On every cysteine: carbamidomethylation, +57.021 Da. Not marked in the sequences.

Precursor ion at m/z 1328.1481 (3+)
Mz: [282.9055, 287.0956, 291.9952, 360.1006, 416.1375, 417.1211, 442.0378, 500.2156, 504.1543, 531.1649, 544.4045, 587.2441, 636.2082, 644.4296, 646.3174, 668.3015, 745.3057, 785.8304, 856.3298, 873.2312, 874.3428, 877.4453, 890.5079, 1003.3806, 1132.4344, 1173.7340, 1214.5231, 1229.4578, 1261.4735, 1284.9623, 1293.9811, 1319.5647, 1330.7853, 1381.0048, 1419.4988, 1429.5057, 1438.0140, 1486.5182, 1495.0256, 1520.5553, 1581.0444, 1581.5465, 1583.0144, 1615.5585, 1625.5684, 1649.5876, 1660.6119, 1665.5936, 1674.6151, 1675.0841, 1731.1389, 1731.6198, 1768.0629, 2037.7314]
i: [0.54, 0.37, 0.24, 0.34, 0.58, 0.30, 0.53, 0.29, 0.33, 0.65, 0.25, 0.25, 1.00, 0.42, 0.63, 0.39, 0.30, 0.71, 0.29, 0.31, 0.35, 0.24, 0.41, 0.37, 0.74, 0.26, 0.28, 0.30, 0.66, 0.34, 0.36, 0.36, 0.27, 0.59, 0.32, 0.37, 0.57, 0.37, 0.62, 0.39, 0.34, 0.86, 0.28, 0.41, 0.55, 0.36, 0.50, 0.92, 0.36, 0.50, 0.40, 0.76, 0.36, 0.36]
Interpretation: SQEREDEEEEEEEEEEGEHVEGDDDGDSVNGDEDS
P(correct): 90%
Mods: none; Molecular formula: C151H220N42O85; Monoisotopic mass: 3981.4184 Da; Precursor mass error: +1.0 ppm; Intensity explained: 44%; Cleavages seen: 11 of 34; Source protein: Heterogeneous nuclear ribonucleoprotein C (LOC115572462, A0A671WNG3); Species: Sparus aurata
Fragment annotation:
* 636.2082 = y6
* 1665.5936 = b29-NH3^2
* 1581.5465 = b27^2 M+1
* 1132.4344 = b9
* 1261.4735 = b10
* 1495.0256 = b25^2
* 416.1375 = internal NGDE
* 1615.5585 = b28-H2O^2
* 1731.1389 = b30^2
* 287.0956 = internal NGD
* 1003.3806 = b8
* 1486.5182 = b25-NH3^2
* 1293.9811 = b21^2
* 874.3428 = b7
* 1581.0444 = b27^2
* 1284.9623 = b21-H2O^2
* 360.1006 = internal DED
* 504.1543 = y5-H2O
* 745.3057 = b6
* 417.1211 = internal EGDD
* 1229.4578 = b20^2
* 856.3298 = b7-H2O

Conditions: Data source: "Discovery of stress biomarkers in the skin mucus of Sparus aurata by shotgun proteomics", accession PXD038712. Sample source (organism): Sparus aurata. Conditions of this sample: material: skin mucus; treatment: hypoxia. Enzyme: trypsin. Spectrometer: Q Exactive.